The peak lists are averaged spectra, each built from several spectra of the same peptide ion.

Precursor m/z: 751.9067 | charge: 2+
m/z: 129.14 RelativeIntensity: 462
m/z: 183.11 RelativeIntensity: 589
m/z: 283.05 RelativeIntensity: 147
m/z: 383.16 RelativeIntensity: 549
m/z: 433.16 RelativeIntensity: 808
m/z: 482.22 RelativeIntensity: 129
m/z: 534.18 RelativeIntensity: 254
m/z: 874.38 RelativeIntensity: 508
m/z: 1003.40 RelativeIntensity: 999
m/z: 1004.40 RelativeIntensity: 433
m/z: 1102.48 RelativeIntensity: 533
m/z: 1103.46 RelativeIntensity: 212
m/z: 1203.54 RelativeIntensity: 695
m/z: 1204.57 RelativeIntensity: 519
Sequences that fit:
1) VTVTVENDLVSQAK: probable, 90%
Modifications: none; Theoretical neutral mass: 1501.7988 Da; Explained intensity: 96%; Stretches of unproven order: V1-V3, N7-V10, S11-K14
Peak labels: 1003.40 is y9, 433.16 is y4, 1203.54 is y11, 183.11 is b2-18, 383.16 is b4-18, 1102.48 is y10, 1204.57 is y11 iso1, 874.38 is y8, 129.14 is y1-18, 1004.40 is y9 iso1, 1103.46 is y10 iso1, 283.05 is b3-17, 482.22 is b5-18

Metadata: Source species: Zea mays. Spectra were acquired by HCD fragmentation. The fragment scans are low resolution (about ±0.5 m/z).